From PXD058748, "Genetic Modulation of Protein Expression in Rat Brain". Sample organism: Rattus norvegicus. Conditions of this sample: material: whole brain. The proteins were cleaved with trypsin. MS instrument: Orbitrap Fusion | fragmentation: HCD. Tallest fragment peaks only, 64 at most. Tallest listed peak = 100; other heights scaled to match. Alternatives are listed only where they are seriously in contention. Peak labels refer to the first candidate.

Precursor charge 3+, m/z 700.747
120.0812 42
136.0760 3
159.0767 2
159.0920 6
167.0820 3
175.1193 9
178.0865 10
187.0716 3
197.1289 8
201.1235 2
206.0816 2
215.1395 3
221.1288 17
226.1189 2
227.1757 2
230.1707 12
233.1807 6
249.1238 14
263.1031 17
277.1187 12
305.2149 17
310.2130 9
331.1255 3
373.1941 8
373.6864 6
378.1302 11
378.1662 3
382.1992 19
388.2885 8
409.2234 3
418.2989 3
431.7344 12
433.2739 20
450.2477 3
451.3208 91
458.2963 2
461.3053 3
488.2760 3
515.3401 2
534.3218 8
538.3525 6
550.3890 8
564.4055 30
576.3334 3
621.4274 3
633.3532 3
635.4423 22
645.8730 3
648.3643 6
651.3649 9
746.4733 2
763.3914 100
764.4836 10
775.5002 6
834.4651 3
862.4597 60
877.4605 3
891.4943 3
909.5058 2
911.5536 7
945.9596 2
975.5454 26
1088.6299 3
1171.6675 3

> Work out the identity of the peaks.
| m/z | ion |
|---|---|
| 451.3208 | y1+ +K[TMTpro] |
| 564.4055 | y2+ +L |
| 635.4423 | y3+ +A |
| 764.4836 | y4+ +E |
| 911.5536 | y5+ +F |
| 433.2739 | b1+ +[TMTpro]-Q |
| 534.3218 | b2+ +T |
| 648.3643 | b3+ +N |
| 763.3914 | b4+ +D |
| 862.4597 | b5+ +V |
| 975.5454 | b6+ +L |
| 1088.6299 | b7+ +L |
| 746.4733 | y4-H2O+ |
| 1171.6675 | b8-H2O+ |
| 834.4651 | a5+ |
| 197.1289 | internal LT-H2O |
| 215.1395 | internal LT |
| 221.1288 | internal TF-CO |
| 227.1757 | internal LL |
| 249.1238 | internal TF |
| 277.1187 | internal FE |
| 331.1255 | internal TND |
| 378.1662 | internal TFE |
| 120.0812 | immonium F |
| 305.2149 | whole tag |

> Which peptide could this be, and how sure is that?
[TMTpro]-QTNDVLLTFEALK[TMTpro] - firm